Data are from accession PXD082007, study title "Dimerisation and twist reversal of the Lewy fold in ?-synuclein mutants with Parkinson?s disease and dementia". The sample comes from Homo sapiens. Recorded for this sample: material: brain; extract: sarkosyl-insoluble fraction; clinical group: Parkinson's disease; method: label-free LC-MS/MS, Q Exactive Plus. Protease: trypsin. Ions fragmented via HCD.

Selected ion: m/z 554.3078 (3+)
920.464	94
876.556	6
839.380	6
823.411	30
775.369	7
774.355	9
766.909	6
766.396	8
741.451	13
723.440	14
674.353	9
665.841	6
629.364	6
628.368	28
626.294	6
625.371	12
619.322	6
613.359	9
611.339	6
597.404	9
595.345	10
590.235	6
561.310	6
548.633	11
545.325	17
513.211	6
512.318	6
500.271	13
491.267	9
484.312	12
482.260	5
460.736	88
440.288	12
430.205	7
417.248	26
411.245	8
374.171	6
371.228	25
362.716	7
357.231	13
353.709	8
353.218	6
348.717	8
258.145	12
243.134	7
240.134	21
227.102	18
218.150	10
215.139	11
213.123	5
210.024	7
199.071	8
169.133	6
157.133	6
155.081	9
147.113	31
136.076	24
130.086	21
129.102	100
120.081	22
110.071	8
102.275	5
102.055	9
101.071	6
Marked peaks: y_1 = 147.113, y_2 = 218.150, y_4 = 491.267, y_5 = 619.322, y_6 = 766.396, y_7 = 823.411, y_8 = 920.464, y_8++ = 460.736, y_13++ = 766.909, b_2 = 258.145, b_3 = 371.228, b_4 = 500.271, b_5 = 628.368, b_6 = 741.451, b_11++ = 665.841, y_1-H2O = 129.102, y_1-NH3 = 130.086, b_2-H2O = 240.134, b_3-H2O = 353.218, b_4-H2O = 482.260, b_5-NH3 = 611.339, b_6-H2O = 723.440, b_6-NH3++ = 362.716, b_7-NH3++ = 411.245, p-NH3+++ = 548.633, internal-PG = 155.081, internal-EL-CO = 215.139, internal-EL = 243.134, internal-PGFQ = 430.205, internal-LEKI = 484.312, internal-PGFQC[+57.0215] = 590.235, imm. Q = 101.071, imm. E = 102.055, imm. F = 120.081
Best hit: KELEKIPGFQC[+57.0215]LAK - 0.99
Calculated monoisotopic mass: 1659.9018 Da; Precursor error: -0.1 ppm; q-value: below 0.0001; Protein: Serine hydrolase RBBP9 (RBBP9, O75884); Precursor neutral mass: 1659.902 Da; Residues whose order the peaks leave open: none